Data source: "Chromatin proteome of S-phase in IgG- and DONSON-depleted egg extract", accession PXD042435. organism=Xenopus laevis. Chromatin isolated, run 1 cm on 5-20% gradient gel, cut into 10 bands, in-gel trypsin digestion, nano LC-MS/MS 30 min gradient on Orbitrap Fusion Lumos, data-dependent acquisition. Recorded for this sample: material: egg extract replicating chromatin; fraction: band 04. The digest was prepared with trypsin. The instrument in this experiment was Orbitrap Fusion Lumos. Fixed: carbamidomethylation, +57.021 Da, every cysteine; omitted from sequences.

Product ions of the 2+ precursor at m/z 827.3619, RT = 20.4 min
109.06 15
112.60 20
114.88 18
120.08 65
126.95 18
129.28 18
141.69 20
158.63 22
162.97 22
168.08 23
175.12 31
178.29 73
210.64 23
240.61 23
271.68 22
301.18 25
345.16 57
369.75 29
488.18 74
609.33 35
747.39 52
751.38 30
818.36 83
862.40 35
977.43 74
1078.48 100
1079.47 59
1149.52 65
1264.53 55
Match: QGGFDATDDACVELR
Match probability: 99%
Mods: only the fixed ones | Chemical formula: C67H104N20O27S | Intensity explained: 56% | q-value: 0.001 | From protein: Bromodomain adjacent to zinc finger domain protein 1A (baz1a.L, A0A1L8FAQ0) | Taxon: Xenopus laevis | Residues the ladder does not order: Q1-F4, A10-L14
What each peak is:
- 175.12: y1
- 747.39: y6
- 862.40: y7
- 977.43: y8
- 1078.48: y9
- 1149.52: y10
- 1264.53: y11
- 168.08: b2-H2O
- 488.18: b5-NH3
- 818.36: precursor-H2O 2+
- 120.08: imm. F